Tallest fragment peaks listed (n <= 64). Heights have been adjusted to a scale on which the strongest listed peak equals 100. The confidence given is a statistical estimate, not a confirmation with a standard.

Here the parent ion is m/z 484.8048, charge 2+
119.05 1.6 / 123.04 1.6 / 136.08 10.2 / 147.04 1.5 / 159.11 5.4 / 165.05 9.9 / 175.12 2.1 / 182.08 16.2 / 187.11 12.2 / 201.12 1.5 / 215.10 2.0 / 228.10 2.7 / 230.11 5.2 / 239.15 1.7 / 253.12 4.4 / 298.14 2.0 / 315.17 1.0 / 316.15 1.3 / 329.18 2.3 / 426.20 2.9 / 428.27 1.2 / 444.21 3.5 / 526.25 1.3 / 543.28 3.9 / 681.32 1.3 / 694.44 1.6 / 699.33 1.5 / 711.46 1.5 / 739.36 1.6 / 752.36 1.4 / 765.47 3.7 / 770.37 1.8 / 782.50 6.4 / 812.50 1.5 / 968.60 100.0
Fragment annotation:
* 968.60 = parent
* 187.11 = b2
* 782.50 = y7
* 159.11 = a2
* 765.47 = y7-NH3
* 175.12 = y1
* 694.44 = y6-NH3
* 711.46 = y6
* 428.27 = y3
* 315.17 = b4
Shortlist:
1. SVAGLLPRR	0.99
Elemental formula: C42H77N15O11
Error: +2.4 ppm
Matched intensity: 62%
Source protein: Transmembrane protein 87B (TMEM87B, Q96K49)
Position in protein: 7-15
Likely co-fragmented peptide: DVTQVSSAY, 2+, precursor 485.23. Ions: y1 182.08, b2 215.10, y2 253.12, b3 316.15, b4 444.21, y5 526.25, b5 543.28

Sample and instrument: Source species: Homo sapiens. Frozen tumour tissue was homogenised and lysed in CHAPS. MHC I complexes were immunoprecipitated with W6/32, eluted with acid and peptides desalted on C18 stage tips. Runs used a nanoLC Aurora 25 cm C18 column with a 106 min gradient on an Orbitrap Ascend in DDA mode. Conditions of this sample: material: primary tumor tissue (colon); clinical group: colorectal adenocarcinoma; extract: HLA class I peptides (W6/32 immunoprecipitation). Data were acquired on peptides that had not been treated with a protease. Recorded on Orbitrap Ascend.